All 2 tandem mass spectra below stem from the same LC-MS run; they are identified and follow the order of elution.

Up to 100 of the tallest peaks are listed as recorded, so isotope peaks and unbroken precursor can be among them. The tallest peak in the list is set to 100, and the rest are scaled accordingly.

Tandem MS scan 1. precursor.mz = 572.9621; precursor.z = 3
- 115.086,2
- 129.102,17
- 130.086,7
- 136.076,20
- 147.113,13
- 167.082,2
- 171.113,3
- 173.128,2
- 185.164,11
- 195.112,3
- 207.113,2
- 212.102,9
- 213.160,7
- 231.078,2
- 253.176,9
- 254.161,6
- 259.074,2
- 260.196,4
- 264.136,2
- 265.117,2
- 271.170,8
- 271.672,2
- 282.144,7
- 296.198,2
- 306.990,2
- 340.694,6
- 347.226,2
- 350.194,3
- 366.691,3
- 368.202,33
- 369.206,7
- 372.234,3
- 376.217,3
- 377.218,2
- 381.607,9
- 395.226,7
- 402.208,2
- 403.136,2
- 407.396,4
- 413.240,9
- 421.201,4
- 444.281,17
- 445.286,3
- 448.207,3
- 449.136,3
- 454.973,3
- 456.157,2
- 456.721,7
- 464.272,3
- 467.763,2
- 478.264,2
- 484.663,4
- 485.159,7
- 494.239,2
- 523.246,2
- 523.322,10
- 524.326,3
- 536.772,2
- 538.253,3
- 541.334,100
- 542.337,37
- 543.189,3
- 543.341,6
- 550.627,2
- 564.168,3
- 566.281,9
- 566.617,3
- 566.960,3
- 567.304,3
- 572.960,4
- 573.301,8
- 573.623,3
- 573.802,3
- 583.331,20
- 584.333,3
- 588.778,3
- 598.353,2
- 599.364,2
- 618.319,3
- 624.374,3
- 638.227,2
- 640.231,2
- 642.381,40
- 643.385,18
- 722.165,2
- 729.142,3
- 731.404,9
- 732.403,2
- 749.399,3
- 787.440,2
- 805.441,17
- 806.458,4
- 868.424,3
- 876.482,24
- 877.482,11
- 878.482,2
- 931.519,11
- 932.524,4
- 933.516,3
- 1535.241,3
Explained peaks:
147.113 → y1 +K
260.196 → y2 +L
347.226 → y3 +S
444.281 → y4 +P
541.334 → y5 +P
271.170 → y5^2
642.381 → y6 +T
805.441 → y7 +Y
876.482 → y8 +A
372.234 → b3 +SKR
421.201 → b7^2
456.721 → b8^2 +A
538.253 → b9^2 +Y
588.778 → b10^2 +T
129.102 → y1-18
130.086 → y1-17
523.322 → y5-18
624.374 → y6-18
787.440 → y7-18
448.207 → b8-17^2
566.960 → precursor-18^3
572.960 → precursor^3
195.112 → int. PP
254.161 → int. RP
264.136 → int. PPS-18
265.117 → int. YT
282.144 → int. PPS
395.226 → int. PPSL
136.076 → Imm-Y
271.672 → y5^2 isotope
445.286 → y4 isotope
524.326 → y5-18 isotope
542.337 → y5 isotope
543.341 → y5 2nd isotope
643.385 → y6 isotope
877.482 → y8 isotope
878.482 → y8 2nd isotope
ID: SKRPN(+0.98)PC(+57.02)AYTPPSLK
Estimated confidence: near certain
Molecular formula: C75H121N21O23S | Monoisotopic mass: 1715.8665 Da | Protein: Protein phosphatase 1 regulatory subunit 1B (PPP1R1B, Q9UD71) | Location: 66-80 | Neutral mass: 1715.864 Da
Further peaks fit a co-eluting peptide: VLTVINQTQK [z=2] - b2 213.160, y3 376.217, y5 618.319, y6 731.404, y8 931.519

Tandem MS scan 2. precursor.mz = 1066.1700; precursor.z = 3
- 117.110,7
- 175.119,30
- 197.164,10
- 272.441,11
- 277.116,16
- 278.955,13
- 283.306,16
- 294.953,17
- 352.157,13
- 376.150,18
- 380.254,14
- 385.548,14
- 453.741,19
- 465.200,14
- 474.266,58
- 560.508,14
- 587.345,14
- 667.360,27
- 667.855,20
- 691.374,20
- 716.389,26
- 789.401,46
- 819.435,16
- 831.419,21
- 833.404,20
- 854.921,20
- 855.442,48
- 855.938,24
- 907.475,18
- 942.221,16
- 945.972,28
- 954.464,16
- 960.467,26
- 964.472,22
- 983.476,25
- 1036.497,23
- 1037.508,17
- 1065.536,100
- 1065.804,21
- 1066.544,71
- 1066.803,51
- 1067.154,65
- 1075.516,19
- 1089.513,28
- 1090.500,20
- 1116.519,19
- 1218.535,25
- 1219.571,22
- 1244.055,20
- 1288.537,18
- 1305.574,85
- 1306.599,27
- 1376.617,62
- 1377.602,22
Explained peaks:
175.119 → y1 +R
474.266 → y4 +GEL
587.345 → y5 +L
716.389 → y6 +E
831.419 → y7 +D
960.467 → y8 +E
1089.513 → y9 +E
1218.535 → y10 +E
1305.574 → y11 +S
1376.617 → y12 +A
1288.537 → y11-17
1244.055 → y22-17^2
ID: (+42.01)-IAESHLQSISNLNENQASEEEDELGELR
Estimated confidence: very likely
Molecular formula: C131H210N38O55 | Monoisotopic mass: 3195.4804 Da | Protein: Protein phosphatase 1 regulatory subunit 1B (PPP1R1B, Q9UD71) | Location: 85-112 | Neutral mass: 3195.488 Da

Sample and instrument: Derived from Homo sapiens. Enzyme: trypsin. Precursor fragmentation: HCD.